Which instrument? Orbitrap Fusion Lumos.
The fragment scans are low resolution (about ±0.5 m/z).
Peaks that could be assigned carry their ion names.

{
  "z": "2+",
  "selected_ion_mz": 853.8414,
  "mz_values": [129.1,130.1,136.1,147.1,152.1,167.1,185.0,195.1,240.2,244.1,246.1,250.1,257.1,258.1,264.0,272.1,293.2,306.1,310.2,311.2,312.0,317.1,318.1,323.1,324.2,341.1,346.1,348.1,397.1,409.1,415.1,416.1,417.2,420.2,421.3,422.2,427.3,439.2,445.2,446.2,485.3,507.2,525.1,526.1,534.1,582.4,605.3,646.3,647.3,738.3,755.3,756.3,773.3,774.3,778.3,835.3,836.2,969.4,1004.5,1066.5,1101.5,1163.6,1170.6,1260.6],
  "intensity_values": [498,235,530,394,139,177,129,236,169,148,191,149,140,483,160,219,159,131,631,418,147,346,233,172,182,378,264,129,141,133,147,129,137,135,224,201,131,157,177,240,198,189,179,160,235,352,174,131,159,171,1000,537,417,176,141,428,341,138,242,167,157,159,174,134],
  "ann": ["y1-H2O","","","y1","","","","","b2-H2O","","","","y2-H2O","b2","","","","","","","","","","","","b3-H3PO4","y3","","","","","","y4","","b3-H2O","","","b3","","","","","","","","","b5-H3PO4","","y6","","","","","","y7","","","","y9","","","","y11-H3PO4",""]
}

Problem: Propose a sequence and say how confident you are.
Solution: KET[+79.9663]PS[+79.9663]PEMETAAQK 0.99

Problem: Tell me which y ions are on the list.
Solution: y1, y3, y4, y6, y7 and y9.

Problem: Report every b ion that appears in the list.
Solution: b2 and b3.

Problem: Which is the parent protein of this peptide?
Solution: Unconventional myosin-IXb (Myo9b, Q9QY06), residues 1109 to 1122.

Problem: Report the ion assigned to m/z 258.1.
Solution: For m/z 258.1, the assignment is b2: the first 2 residues (KE), charge 1+.